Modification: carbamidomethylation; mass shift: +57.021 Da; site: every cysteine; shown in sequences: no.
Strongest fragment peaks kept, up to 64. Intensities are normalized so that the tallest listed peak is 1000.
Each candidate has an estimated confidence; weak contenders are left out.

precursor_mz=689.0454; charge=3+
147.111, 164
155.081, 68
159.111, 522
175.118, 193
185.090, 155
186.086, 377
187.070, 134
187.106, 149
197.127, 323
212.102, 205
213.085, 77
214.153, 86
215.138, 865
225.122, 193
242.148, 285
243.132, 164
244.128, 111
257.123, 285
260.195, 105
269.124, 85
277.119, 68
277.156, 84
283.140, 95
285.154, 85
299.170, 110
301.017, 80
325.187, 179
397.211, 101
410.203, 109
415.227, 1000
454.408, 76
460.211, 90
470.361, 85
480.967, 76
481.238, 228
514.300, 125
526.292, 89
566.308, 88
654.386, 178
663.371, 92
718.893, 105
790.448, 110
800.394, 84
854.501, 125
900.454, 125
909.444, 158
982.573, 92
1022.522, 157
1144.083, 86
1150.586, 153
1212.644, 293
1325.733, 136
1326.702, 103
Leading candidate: EIANALQITEQTVKEHIK 0.99
Formula: C90H153N25O30
Theoretical neutral mass: 2064.1215 Da
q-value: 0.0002
Source protein: HTH luxR-type domain-containing protein (NITMOv2_3419, A0A0K2GFT1)
Organism: Nitrospira moscoviensis
Measured neutral mass: 2064.114 Da
Stretches of unproven order: E1-I2, A3-Q7, T9-Q11, T12-V13, E15-H16
Assigned peaks: 147.111 = y1, 215.138 = a2, 225.122 = b2-H2O, 243.132 = b2, 257.123 = ANA internal, 260.195 = y2, 299.170 = IAN internal, 410.203 = b4-H2O, 481.238 = b5-H2O, 526.292 = y4, 654.386 = y5, 663.371 = y11^2, 718.893 = y12-NH3^2, 854.501 = y7, 1212.644 = y10, 1325.733 = y11

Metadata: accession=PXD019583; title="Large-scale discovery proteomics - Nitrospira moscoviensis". The sample material stems from Nitrospira moscoviensis. Recorded for this sample: run type: fraction series; strain: M-1; genome: NZ_CP011801.1; material: cells; medium: NOB mineral salts medium with nitrite; setting: membrane bioreactor, steady state; extract: soluble protein fraction, high pH reversed-phase fractionated; fraction: high pH fraction 5. Peptides were produced with trypsin as the protease. The measurements were made on Q Exactive.